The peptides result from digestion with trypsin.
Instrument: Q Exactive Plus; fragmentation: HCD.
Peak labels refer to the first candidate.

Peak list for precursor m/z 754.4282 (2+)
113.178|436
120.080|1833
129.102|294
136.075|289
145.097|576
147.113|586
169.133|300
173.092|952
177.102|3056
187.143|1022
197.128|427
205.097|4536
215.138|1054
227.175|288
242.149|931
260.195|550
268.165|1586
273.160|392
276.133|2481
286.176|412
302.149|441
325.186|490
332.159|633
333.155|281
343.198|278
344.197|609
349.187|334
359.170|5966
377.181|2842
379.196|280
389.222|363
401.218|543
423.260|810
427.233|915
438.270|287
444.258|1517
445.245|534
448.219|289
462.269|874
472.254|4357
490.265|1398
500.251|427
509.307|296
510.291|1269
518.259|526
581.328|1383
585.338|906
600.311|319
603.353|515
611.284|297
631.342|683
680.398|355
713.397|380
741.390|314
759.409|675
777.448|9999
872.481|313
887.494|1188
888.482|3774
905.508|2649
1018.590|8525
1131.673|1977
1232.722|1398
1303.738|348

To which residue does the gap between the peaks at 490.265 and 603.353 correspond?
The difference is 113.088, which corresponds to leucine or isoleucine (L/I), residue mass 113.084.

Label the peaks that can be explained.
147.113 -> y1, 260.195 -> y2, 423.260 -> y3, 510.291 -> y4, 581.328 -> y5, 680.398 -> y6, 777.448 -> y7, 905.508 -> y8, 1018.590 -> y9, 1131.673 -> y10, 1232.722 -> y11, 205.097 -> b2, 276.133 -> b3, 377.181 -> b4, 490.265 -> b5, 603.353 -> b6, 129.102 -> y1-H2O, 887.494 -> y8-H2O, 888.482 -> y8-NH3, 359.170 -> b4-H2O, 472.254 -> b5-H2O, 585.338 -> b6-H2O, 713.397 -> b7-H2O, 177.102 -> a2, 349.187 -> a4, 462.269 -> a5, 145.097 -> internal AT-CO, 169.133 -> internal PV-CO, 173.092 -> internal AT, 187.143 -> internal TI-CO, 197.128 -> internal PV, 215.138 -> internal TI, 227.175 -> internal II, 242.149 -> internal IQ, 268.165 -> internal PVA, 286.176 -> internal ATI, 325.186 -> internal QPV, 438.270 -> internal IQPV, 518.259 -> internal PVASY, 631.342 -> internal PVASYL, 120.080 -> F immonium, 136.075 -> Y immonium

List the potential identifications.
GFATIIQPVASYLK (prob. 0.99)

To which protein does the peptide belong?
Amine oxidase domain-containing protein (AXG93_1988s1270, A0A176VX22), residues 218 to 231; it is shared, with other genes numbering 1.

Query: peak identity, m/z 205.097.
The ion b2 gives the peak at m/z 205.097; it corresponds to the first 2 residues (GF), charge 1+.

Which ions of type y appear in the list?
y1, y2, y3, y4, y5, y6, y7, y8, y9, y10 and y11.

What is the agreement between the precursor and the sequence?
With a calculated m/z of 754.4296, the error comes to -1.8 ppm.